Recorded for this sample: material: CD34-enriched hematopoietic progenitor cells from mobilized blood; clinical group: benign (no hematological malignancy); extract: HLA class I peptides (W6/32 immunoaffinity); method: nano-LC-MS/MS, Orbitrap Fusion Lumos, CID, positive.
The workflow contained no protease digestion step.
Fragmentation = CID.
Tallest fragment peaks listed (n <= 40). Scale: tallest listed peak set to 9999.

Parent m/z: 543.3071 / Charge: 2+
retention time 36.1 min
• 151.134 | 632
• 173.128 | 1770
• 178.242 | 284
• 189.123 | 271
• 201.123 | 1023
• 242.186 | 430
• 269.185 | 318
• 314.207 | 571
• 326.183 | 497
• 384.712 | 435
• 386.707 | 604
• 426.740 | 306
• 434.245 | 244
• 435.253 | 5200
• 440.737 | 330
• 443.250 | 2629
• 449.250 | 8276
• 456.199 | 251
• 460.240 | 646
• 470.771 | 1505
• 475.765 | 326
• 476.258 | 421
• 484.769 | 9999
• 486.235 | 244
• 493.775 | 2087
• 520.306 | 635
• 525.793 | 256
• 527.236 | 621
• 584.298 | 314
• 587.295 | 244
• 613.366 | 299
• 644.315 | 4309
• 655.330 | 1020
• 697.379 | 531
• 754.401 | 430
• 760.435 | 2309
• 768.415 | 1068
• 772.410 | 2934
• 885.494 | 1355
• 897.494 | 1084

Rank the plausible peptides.
SLIKGNFHAV
Conf.: 0.99
Next best: n/a

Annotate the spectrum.
y2 +AV 189.123
y3 +H 326.183
y5 +NF 587.295
y6 +G 644.315
y7 +K 772.410
y7++ 386.707
y8 +I 885.494
y8++ 443.250
b2 +SL 201.123
b3 +I 314.207
b6 +KGN 613.366
b7 +F 760.435
b8 +H 897.494
b8++ 449.250
b9++ +A 484.769
b8-NH3++ 440.737
b9-H2O++ 475.765
b9-NH3++ 476.258
a2 173.128
internal IK 242.186
internal GNFH 456.199